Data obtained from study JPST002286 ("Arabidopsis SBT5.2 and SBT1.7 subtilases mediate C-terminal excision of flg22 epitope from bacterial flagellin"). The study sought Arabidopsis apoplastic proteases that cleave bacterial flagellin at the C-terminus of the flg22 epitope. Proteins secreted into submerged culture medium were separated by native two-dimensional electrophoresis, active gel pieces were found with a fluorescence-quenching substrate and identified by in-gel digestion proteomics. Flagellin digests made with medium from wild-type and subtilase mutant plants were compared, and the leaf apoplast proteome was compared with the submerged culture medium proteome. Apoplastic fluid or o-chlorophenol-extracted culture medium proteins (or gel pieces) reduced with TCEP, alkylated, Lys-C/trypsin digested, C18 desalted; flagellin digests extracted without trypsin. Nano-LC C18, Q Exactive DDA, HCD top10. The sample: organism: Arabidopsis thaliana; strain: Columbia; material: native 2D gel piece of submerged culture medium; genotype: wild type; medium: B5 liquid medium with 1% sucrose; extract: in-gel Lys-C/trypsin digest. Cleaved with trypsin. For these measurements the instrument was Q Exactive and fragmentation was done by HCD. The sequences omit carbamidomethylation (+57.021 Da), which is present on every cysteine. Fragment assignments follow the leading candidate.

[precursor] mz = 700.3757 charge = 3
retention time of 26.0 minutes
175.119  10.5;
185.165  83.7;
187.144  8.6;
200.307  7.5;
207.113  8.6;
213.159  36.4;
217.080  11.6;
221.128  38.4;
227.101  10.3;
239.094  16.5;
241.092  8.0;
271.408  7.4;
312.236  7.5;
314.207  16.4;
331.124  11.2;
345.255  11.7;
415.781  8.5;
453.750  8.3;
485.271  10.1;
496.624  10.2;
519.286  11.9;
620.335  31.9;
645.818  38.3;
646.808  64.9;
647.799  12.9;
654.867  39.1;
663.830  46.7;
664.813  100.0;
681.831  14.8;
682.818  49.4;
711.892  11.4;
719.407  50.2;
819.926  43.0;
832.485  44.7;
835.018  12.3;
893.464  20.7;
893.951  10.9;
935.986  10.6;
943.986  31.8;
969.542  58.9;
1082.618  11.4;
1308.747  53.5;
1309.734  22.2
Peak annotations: y1 175.119, y5 519.286, y6 620.335, y7 719.407, y8 832.485, y9 969.542, y9++ 485.271, y10 1082.618, y12 1308.747, y12++ 654.867, y13++ 711.892, y15++ 819.926, y16++ 893.464, y17++ 943.986, b2 213.159, b3 314.207, a2 185.165, internal SE 217.080, internal PE 227.101, internal SEN 331.124
Likeliest peptide: VITFSENPELHIVTGSSLR [0.99]
Modifications: none
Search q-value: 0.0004
Observed mass: 2098.105 Da
Residues whose order the peaks leave open: V1-I2, S5-E6, P8-E9, G15-L18